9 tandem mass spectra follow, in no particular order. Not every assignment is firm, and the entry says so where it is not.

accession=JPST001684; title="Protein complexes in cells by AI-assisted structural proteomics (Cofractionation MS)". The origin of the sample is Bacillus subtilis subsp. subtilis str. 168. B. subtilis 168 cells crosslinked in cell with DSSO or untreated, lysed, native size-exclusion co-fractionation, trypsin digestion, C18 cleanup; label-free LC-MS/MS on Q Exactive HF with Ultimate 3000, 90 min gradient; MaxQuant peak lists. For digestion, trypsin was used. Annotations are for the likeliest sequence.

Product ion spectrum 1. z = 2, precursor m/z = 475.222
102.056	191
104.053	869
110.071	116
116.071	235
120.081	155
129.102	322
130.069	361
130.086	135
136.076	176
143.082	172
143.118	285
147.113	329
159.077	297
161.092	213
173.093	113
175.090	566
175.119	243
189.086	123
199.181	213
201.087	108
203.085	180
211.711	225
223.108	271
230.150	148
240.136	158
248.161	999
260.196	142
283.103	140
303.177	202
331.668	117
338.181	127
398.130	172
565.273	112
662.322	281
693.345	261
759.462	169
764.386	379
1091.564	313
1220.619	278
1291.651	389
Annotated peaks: -
Best hit: no confident match

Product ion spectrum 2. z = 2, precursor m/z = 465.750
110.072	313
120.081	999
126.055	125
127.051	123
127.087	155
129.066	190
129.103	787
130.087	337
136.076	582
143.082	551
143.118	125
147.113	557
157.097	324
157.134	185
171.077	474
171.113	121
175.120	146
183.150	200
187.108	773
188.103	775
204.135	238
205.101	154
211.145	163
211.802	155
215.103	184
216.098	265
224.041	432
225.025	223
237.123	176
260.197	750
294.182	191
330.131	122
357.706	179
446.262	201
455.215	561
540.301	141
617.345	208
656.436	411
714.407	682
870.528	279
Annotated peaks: 129.103 y1-H2O+; 130.087 y1-NH3+; 147.113 y1+; 188.103 a2+; 216.098 b2+; 260.197 y2+; 357.706 y6++; 455.215 int PLED; 617.345 y5+; 714.407 y6+
Best hit: NTPLEDLK picked at isotope +1, probable, 95%
Molecular formula: C40H68N10O15; Share of listed intensity explained: 38%; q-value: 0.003; From protein: Central glycolytic genes regulator (cggR, O32253); Order not shown by the fragments: N1-T2, L4-D6

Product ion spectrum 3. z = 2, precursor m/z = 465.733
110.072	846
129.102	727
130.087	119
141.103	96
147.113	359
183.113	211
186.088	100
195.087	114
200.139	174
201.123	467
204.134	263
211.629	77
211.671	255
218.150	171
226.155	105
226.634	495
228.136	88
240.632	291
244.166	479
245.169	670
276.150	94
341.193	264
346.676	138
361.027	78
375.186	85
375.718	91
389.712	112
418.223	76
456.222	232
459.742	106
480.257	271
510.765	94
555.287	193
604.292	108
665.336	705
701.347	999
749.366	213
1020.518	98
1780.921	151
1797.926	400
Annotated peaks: 129.102 y1-H2O+; 130.087 y1-NH3+; 147.113 y1+; 200.139 y2-H2O+; 201.123 a2+; 218.150 y2+; 456.222 precursor-H2O++; 604.292 y6+; 701.347 y7+
Best hit: EVPADAEAK picked at isotope +1, confident, 99%
Molecular formula: C39H64N10O16; Share of listed intensity explained: 32%; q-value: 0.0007; From protein: Proline--tRNA ligase (proS, O31755); Order not shown by the fragments: E1-V2, A4-E7

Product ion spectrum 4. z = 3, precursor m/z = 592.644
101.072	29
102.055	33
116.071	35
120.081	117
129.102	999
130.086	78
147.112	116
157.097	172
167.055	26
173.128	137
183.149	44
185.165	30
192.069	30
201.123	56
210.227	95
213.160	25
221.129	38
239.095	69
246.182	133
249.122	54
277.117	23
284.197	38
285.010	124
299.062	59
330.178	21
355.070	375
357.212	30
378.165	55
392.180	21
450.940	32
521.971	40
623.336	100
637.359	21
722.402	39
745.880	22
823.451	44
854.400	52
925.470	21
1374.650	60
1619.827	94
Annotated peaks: -
Best hit: not identified

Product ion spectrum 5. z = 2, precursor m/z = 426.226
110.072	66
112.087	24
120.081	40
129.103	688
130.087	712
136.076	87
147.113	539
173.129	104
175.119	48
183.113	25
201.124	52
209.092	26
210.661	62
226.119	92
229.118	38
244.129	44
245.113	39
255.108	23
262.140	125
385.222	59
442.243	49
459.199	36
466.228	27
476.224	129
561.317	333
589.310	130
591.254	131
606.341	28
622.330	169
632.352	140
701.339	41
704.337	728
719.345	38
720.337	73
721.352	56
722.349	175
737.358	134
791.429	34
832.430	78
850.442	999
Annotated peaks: 112.087 R-NH3 immonium; 120.081 F immonium; 129.103 y1-H2O+; 130.087 y1-NH3+; 147.113 y1+; 201.124 a2+; 229.118 b2+; 244.129 y2-H2O+; 245.113 y2-NH3+; 262.140 y2+; 385.222 b3+; 442.243 b4+; 466.228 y4+; 476.224 int DRGF; 561.317 a5+; 589.310 b5+; 622.330 y5+; 704.337 b6+; 719.345 y6-H2O+; 720.337 y6-NH3+; 737.358 y6+; 850.442 precursor+
Best hit: LDRGFDK picked at isotope +1, confident, 99%
Molecular formula: C37H59N11O12; Share of listed intensity explained: 81%; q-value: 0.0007; From protein: Arginine--tRNA ligase (argS, P46906); Order not shown by the fragments: none

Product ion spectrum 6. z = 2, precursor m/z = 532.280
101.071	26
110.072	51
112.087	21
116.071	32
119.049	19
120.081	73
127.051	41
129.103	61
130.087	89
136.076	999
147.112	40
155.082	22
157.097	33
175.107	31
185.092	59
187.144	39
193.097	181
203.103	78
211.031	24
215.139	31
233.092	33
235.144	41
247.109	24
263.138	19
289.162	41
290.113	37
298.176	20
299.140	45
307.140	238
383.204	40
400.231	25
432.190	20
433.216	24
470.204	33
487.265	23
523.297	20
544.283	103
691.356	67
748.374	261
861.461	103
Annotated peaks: 120.081 F immonium; 175.107 a2+; 185.092 b2-H2O+; 203.103 b2+; 298.176 b3-H2O+; 383.204 y3-NH3+; 400.231 y3+; 487.265 y4+; 544.283 y5+; 691.356 y6+; 748.374 y7+; 861.461 y8+
Best hit: TTIGFGSPNR[Methyl], likely, 80%

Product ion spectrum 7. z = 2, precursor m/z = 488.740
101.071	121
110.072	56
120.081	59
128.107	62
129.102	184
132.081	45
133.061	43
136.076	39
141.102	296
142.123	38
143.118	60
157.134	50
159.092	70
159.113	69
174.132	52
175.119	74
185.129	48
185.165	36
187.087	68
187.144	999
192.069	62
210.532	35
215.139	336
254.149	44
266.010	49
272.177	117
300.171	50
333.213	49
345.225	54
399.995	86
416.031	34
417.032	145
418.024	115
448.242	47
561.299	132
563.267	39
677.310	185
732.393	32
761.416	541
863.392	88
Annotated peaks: 129.102 y1-H2O+; 159.092 W immonium; 272.177 a2+; 300.171 b2+; 333.213 y3+; 448.242 y4+; 563.267 y5+; 677.310 y6+; 863.392 y7+
Best hit: LWNN[Deamidated]DSVK, probable, 85%
Molecular formula: C43H65N11O15; Share of listed intensity explained: 18%; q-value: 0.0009; From protein: Methylthioribose kinase (mtnK, O31663); Order not shown by the fragments: S6-K8

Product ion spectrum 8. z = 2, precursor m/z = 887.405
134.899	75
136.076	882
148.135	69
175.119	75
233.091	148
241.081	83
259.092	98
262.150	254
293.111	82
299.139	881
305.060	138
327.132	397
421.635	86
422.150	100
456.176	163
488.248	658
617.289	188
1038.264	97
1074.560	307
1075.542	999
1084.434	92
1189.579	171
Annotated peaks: 136.076 Y immonium; 175.119 y1+; 241.081 int EE-H2O; 259.092 int EE; 262.150 y2+; 293.111 int YE; 299.139 a2+; 327.132 b2+; 456.176 b3+; 488.248 y4+; 617.289 y5+; 1075.542 y9+; 1189.579 y10+
Best hit: YYEENPTFIQ[Deamidated]PESR, confident, 98%
Molecular formula: C80H112N18O28; Share of listed intensity explained: 82%; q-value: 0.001; From protein: Methionine--tRNA ligase (metG, P37465); Order not shown by the fragments: P6-I9, P11-E12

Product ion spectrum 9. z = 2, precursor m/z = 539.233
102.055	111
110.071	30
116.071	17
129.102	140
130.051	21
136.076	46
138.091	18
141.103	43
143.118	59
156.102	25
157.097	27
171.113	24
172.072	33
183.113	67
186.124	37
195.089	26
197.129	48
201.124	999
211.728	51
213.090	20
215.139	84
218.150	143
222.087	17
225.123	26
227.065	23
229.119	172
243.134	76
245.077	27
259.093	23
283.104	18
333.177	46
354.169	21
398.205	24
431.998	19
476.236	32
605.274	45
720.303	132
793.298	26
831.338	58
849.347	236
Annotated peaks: 102.055 E immonium; 129.102 y1-H2O+; 201.124 a2+; 215.139 int LE-CO; 218.150 y2+; 225.123 int LE-H2O; 227.065 int ED-H2O; 229.119 b2+; 243.134 int LE; 245.077 int ED; 259.093 int E[Methyl]D; 333.177 y3+; 476.236 y4+; 605.274 y5+; 720.303 y6+; 831.338 y7-H2O+; 849.347 y7+
Best hit: DLEDEE[Methyl]DAK, likely, 80%; alternatively DLEDE[Methyl]EDAK, unlikely, 5%
The peaks do not settle the modification site.
From protein: DNA-directed RNA polymerase subunit beta (rpoB, P37870)